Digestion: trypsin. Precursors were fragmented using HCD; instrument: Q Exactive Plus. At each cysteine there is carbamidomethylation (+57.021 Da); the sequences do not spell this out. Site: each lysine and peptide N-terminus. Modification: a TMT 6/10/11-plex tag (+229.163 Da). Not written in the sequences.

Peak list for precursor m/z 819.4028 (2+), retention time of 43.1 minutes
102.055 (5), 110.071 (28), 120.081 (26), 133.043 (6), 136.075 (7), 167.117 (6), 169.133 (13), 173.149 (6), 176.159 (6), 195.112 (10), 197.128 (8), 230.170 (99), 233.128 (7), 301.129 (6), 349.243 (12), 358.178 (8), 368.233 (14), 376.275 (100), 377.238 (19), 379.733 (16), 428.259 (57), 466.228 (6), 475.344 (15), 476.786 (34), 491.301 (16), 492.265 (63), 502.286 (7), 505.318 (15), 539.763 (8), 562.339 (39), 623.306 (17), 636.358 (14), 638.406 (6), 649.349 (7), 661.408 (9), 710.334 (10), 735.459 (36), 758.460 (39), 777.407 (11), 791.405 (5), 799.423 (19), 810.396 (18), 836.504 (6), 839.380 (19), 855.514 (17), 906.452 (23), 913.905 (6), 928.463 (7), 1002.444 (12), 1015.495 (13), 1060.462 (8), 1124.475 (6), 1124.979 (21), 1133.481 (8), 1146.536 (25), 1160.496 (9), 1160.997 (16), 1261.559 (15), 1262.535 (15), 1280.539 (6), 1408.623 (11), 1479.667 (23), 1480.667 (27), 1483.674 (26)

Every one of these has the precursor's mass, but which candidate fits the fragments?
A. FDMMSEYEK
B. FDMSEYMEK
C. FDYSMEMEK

Final answer: B, FDMSEYMEK. Matched b and y ions stand at 10 for A, 16 for B and 10 for C.

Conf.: 99%
Assignments:
- 102.055: E immonium
- 120.081: F immonium
- 136.075: Y immonium
- 230.170: tag ion
- 349.243: a1
- 376.275: y1
- 377.238: b1
- 492.265: b2
- 505.318: y2
- 623.306: b3
- 636.358: y3
- 710.334: b4
- 799.423: y4
- 810.396: parent-H2O++
- 839.380: b5
- 928.463: y5
- 1002.444: b6
- 1015.495: y6
- 1133.481: b7
- 1146.536: y7
- 1261.559: y8
- 1262.535: b8
Probable co-eluting peptide: SMTGGQGTFAMEFDHYEEAPPPVADK [z=4] - y2 491.301, y3 562.339, y4 661.408, y5 758.460, y6 855.514